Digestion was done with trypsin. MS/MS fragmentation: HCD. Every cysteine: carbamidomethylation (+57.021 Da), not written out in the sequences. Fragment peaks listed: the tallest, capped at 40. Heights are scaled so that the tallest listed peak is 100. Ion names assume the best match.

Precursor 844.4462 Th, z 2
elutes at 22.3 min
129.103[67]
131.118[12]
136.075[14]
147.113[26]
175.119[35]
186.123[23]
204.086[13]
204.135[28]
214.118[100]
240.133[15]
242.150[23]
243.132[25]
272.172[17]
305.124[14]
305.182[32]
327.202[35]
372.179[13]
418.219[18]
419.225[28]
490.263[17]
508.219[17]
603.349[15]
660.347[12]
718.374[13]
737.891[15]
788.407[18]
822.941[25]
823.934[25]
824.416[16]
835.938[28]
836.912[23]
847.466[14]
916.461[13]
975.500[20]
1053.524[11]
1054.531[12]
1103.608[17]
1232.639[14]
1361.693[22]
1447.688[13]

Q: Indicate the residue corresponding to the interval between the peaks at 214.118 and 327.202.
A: The gap amounts to 113.084; the matching residue is leucine or isoleucine (L/I) at residue mass 113.084.

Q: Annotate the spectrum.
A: 129.103 y1-H2O; 147.113 y1; 186.123 a2; 204.135 y2; 214.118 b2; 243.132 int. LE; 305.182 y3; 327.202 b3; 372.179 int. LEE; 419.225 y4; 490.263 y5; 603.349 y6; 718.374 y7; 737.891 y13++; 824.416 b7-H2O; 835.938 parent-NH3++; 1103.608 y10; 1232.639 y11; 1361.693 y12

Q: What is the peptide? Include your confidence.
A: [+43.0058]-AVLEEKEKDLANTGK (prob. 0.99)

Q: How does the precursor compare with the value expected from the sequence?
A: By calculation the m/z is 844.4467, which means an error of -0.6 ppm.

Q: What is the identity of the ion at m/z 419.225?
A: It is y4 at m/z 419.225: the last 4 residues (NTGK), charge 1+.

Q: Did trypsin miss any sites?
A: 2: after K6 and K8.